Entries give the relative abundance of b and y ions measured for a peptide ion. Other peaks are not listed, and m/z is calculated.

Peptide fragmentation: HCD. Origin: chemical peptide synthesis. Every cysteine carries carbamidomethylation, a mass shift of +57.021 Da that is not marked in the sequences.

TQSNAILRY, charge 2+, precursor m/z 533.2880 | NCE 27
182.081	11.0 [y1]
230.114	39.0 [b2]
317.146	6.0 [b3]
338.182	7.0 [y2]
442.751	4.0 [b8 2+]
451.266	14.0 [y3]
482.764	3.0 [y8 2+]
502.226	2.0 [b5]
564.350	16.0 [y4]
635.388	14.0 [y5]
749.430	16.0 [y6]
836.462	100.0 [y7]
964.521	2.0 [y8]

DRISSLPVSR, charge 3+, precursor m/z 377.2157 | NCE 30
175.119	15.0 [y1]
229.640	41.0 [y4 2+]
262.151	21.0 [y2]
272.135	5.0 [b2]
361.219	34.0 [y3]
385.219	3.0 [b3]
458.272	100.0 [y4]
472.251	4.0 [b4]
559.283	60.0 [b5]
672.367	15.0 [b6]

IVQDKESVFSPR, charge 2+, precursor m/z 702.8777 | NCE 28
175.119	3.0 [y1]
213.160	35.0 [b2]
272.172	17.0 [y2]
341.218	20.0 [b3]
359.204	24.0 [y3]
456.245	14.0 [b4]
475.259	13.0 [y8 2+]
506.272	26.0 [y4]
532.772	9.0 [y9 2+]
584.340	7.0 [b5]
596.801	100.0 [y10 2+]
605.341	13.0 [y5]
646.336	84.0 [y11 2+]
692.373	51.0 [y6]
713.383	13.0 [b6]
800.415	4.0 [b7]
821.415	59.0 [y7]
899.483	4.0 [b8]
949.510	32.0 [y8]
1046.552	5.0 [b9]
1064.537	48.0 [y9]
1133.584	3.0 [b10]
1192.596	45.0 [y10]
1291.664	2.0 [y11]

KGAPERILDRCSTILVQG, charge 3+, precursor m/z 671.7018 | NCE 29
204.098	21.0 [y2]
303.166	6.0 [y3]
490.780	1.0 [b9 2+]
742.886	4.0 [b13 2+]
799.428	40.0 [b14 2+]
830.446	2.0 [y14 2+]
855.970	100.0 [b15 2+]
878.972	2.0 [y15 2+]
905.504	85.0 [b16 2+]
914.491	2.0 [y16 2+]
943.002	10.0 [y17 2+]
980.552	4.0 [b9]

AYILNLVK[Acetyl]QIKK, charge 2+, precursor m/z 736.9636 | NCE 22
147.113	52.0 [y1]
235.108	43.0 [b2]
275.208	35.0 [y2]
348.192	64.0 [b3]
388.292	8.0 [y3]
461.276	22.0 [b4]
516.350	21.0 [y4]
563.371	71.0 [y9 2+]
575.319	10.0 [b5]
619.913	100.0 [y10 2+]
686.456	50.0 [y5]
688.403	28.0 [b6]
785.524	77.0 [y6]
787.471	17.0 [b7]
898.608	40.0 [y7]
957.577	10.0 [b8]
1012.651	89.0 [y8]
1085.635	19.0 [b9]
1125.735	69.0 [y9]
1198.719	56.0 [b10]
1238.819	21.0 [y10]
1326.814	23.0 [b11]